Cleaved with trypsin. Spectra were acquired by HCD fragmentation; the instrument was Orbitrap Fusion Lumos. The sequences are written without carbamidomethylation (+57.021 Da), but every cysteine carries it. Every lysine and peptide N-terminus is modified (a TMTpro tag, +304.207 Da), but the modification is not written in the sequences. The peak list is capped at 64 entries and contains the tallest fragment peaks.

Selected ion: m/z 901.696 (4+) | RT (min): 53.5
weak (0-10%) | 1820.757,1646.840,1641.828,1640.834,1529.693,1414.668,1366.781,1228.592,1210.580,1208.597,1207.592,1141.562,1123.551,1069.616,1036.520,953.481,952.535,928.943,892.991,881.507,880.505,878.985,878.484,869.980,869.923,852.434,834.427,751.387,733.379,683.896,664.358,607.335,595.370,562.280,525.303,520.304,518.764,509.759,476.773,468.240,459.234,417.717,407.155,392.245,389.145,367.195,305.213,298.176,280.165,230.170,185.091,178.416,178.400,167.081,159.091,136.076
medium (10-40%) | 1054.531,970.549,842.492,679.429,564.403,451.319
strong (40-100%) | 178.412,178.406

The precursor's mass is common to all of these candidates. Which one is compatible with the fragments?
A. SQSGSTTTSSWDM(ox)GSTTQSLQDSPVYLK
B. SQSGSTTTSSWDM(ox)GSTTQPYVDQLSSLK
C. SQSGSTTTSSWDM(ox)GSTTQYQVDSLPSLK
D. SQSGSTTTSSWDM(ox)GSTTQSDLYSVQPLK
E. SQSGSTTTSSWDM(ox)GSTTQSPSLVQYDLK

E

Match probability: 0.99
Fragment assignments: y1+ at 451.319, y2+ at 564.403, y3+ at 679.429, y4+ at 842.492, y5+ at 970.549, y6+ at 1069.616, y9+ at 1366.781, y9++ at 683.896, b1+ at 392.245, b2+ at 520.304, b3+ at 607.335, b4+ at 664.358, b5+ at 751.387, b6+ at 852.434, b7+ at 953.481, b8+ at 1054.531, b9+ at 1141.562, b10+ at 1228.592, b11+ at 1414.668, b12+ at 1529.693, y5-H2O+ at 952.535, y5-H2O++ at 476.773, b5-H2O+ at 733.379, b6-H2O+ at 834.427, b8-H2O+ at 1036.520, b9-H2O+ at 1123.551, b10-H2O+ at 1210.580, int. SP-H2O at 167.081, int. SP at 185.091, int. PSL-H2O at 280.165, int. PSL at 298.176, int. SWD at 389.145, int. QYD at 407.155, int. PSLVQ at 525.303, imm Y at 136.076, imm W at 159.091, whole tag at 305.213